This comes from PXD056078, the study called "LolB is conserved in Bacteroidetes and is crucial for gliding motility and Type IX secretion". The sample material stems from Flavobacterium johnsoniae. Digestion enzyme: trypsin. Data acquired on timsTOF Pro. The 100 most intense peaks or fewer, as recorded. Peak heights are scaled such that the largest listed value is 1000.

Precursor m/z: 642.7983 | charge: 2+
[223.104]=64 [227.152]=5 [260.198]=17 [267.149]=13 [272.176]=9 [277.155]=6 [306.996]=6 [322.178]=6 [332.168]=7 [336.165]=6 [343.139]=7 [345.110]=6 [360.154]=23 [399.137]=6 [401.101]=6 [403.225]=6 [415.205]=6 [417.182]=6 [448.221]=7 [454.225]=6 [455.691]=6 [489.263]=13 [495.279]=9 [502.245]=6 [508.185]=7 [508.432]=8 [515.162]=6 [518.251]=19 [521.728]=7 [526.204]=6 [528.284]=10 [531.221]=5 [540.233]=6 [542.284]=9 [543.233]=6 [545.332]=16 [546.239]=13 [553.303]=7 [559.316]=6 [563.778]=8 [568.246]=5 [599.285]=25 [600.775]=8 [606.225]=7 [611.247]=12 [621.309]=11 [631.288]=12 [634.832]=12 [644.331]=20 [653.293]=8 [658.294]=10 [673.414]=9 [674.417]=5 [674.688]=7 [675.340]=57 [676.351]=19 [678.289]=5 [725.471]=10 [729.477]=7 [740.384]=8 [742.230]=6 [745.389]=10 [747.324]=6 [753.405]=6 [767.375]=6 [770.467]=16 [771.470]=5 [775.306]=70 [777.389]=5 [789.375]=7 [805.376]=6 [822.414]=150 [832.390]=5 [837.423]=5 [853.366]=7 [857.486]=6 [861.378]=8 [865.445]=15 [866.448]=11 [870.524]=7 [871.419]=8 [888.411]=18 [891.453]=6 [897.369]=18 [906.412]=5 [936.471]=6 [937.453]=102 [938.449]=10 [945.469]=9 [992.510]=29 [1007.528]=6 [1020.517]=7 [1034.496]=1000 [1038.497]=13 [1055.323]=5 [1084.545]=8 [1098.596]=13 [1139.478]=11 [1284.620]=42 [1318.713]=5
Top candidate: SYPDFWNDLK
Match confidence: 0.99
Modified residues: none | Molecular formula: C61H81N13O18 | Calculated monoisotopic mass: 1283.5823 Da | Measured neutral mass: 1283.582 Da | Order taken from the database: N7-D8, L9-K10
Fragment ions:
223.104 a2
260.198 y2
360.154 internal PDF
489.263 y4
546.239 internal PDFW
599.285 y9++
675.340 y5
775.306 internal PDFWND
805.376 y6-NH3
822.414 y6
937.453 y7
938.449 y7 isotope
1034.496 y8